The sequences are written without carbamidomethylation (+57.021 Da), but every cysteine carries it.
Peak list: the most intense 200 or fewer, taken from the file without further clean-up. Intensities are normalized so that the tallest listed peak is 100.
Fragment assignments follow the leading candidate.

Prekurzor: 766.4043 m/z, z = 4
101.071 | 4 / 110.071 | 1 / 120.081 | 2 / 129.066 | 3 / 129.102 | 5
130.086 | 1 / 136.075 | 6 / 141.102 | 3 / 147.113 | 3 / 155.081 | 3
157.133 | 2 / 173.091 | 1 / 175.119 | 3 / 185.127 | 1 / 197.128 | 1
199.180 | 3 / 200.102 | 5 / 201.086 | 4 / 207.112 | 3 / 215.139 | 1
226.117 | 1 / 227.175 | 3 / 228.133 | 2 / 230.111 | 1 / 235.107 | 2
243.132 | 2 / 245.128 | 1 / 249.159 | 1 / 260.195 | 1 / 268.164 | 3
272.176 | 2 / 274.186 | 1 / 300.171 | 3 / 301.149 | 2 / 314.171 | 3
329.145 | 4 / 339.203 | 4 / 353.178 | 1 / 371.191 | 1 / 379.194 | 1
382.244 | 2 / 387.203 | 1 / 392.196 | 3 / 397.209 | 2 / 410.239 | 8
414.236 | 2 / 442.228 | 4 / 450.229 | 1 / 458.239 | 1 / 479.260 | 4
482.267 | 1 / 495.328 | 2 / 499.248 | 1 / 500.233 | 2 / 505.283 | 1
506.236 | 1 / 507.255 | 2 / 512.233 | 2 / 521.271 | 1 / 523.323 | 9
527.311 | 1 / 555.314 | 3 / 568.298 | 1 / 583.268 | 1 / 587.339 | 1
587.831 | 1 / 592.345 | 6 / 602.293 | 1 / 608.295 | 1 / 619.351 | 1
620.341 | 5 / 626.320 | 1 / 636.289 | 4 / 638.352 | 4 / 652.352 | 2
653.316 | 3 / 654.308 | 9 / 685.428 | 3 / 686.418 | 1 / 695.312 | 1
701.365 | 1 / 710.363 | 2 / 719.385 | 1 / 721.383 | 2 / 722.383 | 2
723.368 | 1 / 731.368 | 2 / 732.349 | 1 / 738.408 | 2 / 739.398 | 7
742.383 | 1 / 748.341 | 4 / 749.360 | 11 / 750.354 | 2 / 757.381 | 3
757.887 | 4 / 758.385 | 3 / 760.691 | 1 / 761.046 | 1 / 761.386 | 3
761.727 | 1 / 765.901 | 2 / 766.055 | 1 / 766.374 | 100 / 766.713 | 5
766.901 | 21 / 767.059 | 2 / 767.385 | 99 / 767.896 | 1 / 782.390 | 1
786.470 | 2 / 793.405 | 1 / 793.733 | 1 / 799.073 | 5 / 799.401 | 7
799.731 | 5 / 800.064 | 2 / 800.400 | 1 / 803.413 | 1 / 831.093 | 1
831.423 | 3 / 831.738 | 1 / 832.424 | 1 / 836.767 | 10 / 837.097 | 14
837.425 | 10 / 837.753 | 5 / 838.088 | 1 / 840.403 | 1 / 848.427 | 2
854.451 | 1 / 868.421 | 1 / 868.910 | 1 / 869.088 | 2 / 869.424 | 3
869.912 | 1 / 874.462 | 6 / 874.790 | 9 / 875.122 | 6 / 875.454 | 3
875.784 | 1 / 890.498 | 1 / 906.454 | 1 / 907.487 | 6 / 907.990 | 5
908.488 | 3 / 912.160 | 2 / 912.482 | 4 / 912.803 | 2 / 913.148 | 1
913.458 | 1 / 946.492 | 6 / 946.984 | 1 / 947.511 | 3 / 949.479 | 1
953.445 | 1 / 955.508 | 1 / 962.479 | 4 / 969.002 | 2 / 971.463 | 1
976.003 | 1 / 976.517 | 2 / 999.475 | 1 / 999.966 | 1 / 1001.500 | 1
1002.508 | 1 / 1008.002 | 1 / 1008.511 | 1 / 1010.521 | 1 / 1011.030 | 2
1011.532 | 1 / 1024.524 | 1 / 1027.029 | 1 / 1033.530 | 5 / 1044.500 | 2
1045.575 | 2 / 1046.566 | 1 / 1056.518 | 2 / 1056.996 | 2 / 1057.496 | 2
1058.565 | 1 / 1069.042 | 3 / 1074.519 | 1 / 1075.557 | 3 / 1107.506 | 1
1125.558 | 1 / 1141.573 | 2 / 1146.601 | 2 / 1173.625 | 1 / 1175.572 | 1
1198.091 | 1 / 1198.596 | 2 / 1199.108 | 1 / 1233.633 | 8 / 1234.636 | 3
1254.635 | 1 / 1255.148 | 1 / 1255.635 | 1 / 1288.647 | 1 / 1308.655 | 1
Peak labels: 147.113 (y1 +K); 260.195 (y2 +I); 685.428 (y7); 786.470 (y8 +T); 946.492 (y9 +C); 1045.575 (y10 +V); 587.339 (y11++ +K); 907.487 (y17++); 976.003 (y18++ +H); 761.046 (y21+++ +NDT); 1198.091 (y22++ +N); 799.073 (y22+++); 1254.635 (y23++ +L); 836.767 (y23+++); 874.462 (y24+++ +I); 912.160 (y25+++ +L); 1002.508 (y28+++ +AAE); 129.066 (b2 +GA); 200.102 (b3 +A); 329.145 (b4 +E); 442.228 (b5 +L); 555.314 (b6 +I); 831.423 (b16++); 793.405 (b22+++); 129.102 (y1-H2O); 130.086 (y1-NH3); 1075.557 (y20-NH3++); 757.887 (b15-H2O++); 101.071 (a2); 301.149 (a4); 414.236 (a5); 228.133 (GGI internal); 314.171 (AEL internal); 110.071 (imm. H); 758.385 (b15-H2O++ iso1); 761.386 (y21+++ iso1); 761.727 (y21+++ iso2); 793.733 (b22+++ iso1); 799.401 (y22+++ iso1); 799.731 (y22+++ iso2); 800.064 (y22+++ iso3); 837.097 (y23+++ iso1); 837.425 (y23+++ iso2); 837.753 (y23+++ iso3); 874.790 (y24+++ iso1); 875.122 (y24+++ iso2); 875.454 (y24+++ iso3); 907.990 (y17++ iso1); 908.488 (y17++ iso2); 1198.596 (y22++ iso1); 1199.108 (y22++ iso2)
Assignment: GAAELILNNDTHPSVEIDKVCTPGGITIK
Chance of being right: 0.99
Mods: only the fixed ones; Elemental formula: C132H220N36O45S; Theoretical neutral mass: 3061.5754 Da; Share of listed intensity explained: 26%; Bonds covered: 18 of 28; From protein: Pyrroline-5-carboxylate reductase (proC, A0A6N2X8M3); Species: Bacteroides intestinalis; Observed mass: 3061.588 Da; Order not shown by the fragments: N9-T11, P13-E16, I17-D18, P23-T27

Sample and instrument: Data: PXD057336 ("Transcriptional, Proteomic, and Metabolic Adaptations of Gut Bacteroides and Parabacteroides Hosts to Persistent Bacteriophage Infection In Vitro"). The enzyme used for digestion was trypsin. Data were collected with HCD fragmentation on Orbitrap Exploris 480.